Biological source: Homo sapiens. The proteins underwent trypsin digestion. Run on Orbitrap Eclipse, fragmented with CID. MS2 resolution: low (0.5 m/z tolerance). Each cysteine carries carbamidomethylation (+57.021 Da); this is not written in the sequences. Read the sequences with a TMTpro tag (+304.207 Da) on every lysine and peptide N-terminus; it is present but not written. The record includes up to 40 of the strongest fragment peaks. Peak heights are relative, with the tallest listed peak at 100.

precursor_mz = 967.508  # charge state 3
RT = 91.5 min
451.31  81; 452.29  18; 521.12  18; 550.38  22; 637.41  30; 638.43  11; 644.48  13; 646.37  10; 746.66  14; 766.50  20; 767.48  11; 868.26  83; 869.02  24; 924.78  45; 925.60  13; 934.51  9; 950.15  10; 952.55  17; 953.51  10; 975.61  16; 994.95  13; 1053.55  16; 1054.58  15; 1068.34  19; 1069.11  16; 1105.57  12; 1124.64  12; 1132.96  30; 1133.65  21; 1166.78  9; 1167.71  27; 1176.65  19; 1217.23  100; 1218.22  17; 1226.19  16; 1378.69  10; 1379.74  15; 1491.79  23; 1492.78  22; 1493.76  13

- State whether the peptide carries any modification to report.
  Nope.

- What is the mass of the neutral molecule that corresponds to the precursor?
  Neutral mass: 2899.502 Da; formula: (m/z − 1.00728) × 3.

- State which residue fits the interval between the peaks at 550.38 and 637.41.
  The spacing of 87.03 matches serine (S), whose residue mass is 87.03.

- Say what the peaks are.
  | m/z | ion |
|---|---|
| 451.31 | y1 +K |
| 550.38 | y2 +V |
| 637.41 | y3 +S |
| 766.50 | y4 +E |
| 952.55 | y6 +GE |
| 1053.55 | y7 +T |
| 1166.78 | y8 +I |
| 646.37 | b3 +EIV |
| 1105.57 | b7 |
| 1378.69 | b9 +CI |
| 1491.79 | b10 +I |
| 746.66 | b10^2 |
| 868.26 | b12^2 +NE |
| 924.78 | b13^2 +I |
| 1068.34 | b16^2 +TGE |
| 1132.96 | b17^2 +E |
| 934.51 | y6-H2O |
| 452.29 | y1 13C |
| 638.43 | y3 13C |
| 767.48 | y4 13C |
| 953.51 | y6 13C |
| 1492.78 | b10 13C |

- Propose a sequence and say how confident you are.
  EIVNSEECIINEITGEESVK (firm, 99%)